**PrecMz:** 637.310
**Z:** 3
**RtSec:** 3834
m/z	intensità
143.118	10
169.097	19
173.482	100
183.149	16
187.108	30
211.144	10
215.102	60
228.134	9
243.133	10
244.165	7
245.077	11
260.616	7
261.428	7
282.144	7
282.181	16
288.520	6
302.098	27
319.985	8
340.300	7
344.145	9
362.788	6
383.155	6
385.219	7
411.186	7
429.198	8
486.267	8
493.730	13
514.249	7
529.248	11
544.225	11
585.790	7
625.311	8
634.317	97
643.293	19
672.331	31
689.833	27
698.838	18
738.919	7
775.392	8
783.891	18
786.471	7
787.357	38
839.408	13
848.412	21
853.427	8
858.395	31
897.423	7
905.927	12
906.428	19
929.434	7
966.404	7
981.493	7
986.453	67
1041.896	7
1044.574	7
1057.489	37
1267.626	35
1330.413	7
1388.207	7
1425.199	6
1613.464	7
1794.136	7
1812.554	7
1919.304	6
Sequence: VDEGLEPLAGAADGETHTK - 99%
Chemical formula: C80H128N22O32; Share of listed intensity explained: 71%; Bonds covered: 14 of 18; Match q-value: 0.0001; Organism: Chlamydomonas reinhardtii; Observed mass: 1908.908 Da
Assigned peaks: [(385.219, "y3"), (486.267, "y4"), (672.331, "y6"), (787.357, "y7"), (858.395, "y8"), (929.434, "y9"), (986.453, "y10"), (493.730, "y10^2+"), (1057.489, "y11"), (529.248, "y11^2+"), (585.790, "y12^2+"), (1267.626, "y13"), (634.317, "y13^2+"), (698.838, "y14^2+"), (783.891, "y16^2+"), (848.412, "y17^2+"), (905.927, "y18^2+"), (215.102, "b2"), (344.145, "b3"), (514.249, "b5"), (643.293, "b6"), (853.427, "b8"), (981.493, "b10"), (625.311, "y13-18^2+"), (689.833, "y14-18^2+"), (839.408, "y17-18^2+"), (383.155, "b4-18"), (187.108, "a2"), (183.149, "int(PL-28)"), (211.144, "int(PL)"), (243.133, "int(LE)"), (245.077, "int(DE)"), (282.181, "int(PLA)"), (302.098, "int(DEG)"), (429.198, "int(EGLE)"), (906.428, "y18^2+ isotope")]

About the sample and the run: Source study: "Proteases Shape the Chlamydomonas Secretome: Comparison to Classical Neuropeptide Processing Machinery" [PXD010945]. Taxon: Chlamydomonas reinhardtii. Recorded for this sample: material: soluble secretome of mating gametes; extract: SDS-PAGE gel slice, tryptic digest. Digestion enzyme: trypsin. Fragmentation was carried out by HCD, with Orbitrap Fusion as the instrument.